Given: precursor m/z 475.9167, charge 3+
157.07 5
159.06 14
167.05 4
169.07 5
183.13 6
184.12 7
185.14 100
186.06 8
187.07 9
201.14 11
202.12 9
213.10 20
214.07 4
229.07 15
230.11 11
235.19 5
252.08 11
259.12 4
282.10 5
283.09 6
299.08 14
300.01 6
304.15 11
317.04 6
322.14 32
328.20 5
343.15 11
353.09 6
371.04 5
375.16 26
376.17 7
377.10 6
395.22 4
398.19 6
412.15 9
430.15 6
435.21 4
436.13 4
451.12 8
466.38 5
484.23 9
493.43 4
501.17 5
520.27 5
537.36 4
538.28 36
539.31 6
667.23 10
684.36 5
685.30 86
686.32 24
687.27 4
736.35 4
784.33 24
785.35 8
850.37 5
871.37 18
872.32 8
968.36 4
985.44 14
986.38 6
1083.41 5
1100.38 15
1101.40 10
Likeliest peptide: IVLDNSVFSEHR[+10.0083]
Probability: 99%
Not ruled out: none
Formula: C56[13C]6H98N14[15N]4O20; Precursor error: -0.3 ppm; Matched intensity: 63%; Cleavages seen: 9 of 11
Annotated peaks: 322.14 is y2, 451.12 is y3, 538.28 is y4, 685.30 is y5, 343.15 is y5^2+, 784.33 is y6, 871.37 is y7, 985.44 is y8, 493.43 is y8^2+, 1100.38 is y9, 213.10 is b2, 167.05 is y1-H2O, 304.15 is y2-H2O, 520.27 is y4-H2O, 667.23 is y5-H2O, 968.36 is y8-NH3, 484.23 is y8-H2O^2+, 1083.41 is y9-NH3, 537.36 is b5-H2O, 185.14 is y1 or a2, 539.31 is y4 isotope, 686.32 is y5 isotope, 785.35 is y6 isotope, 872.32 is y7 isotope, 986.38 is y8 isotope, 1101.40 is y9 isotope

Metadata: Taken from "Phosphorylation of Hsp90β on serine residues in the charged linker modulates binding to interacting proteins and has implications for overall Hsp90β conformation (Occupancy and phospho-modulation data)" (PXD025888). Species sampled: Homo sapiens. Measurements were performed with Orbitrap Fusion as the instrument. Low-resolution MS/MS; allow 0.5 m/z on fragment masses.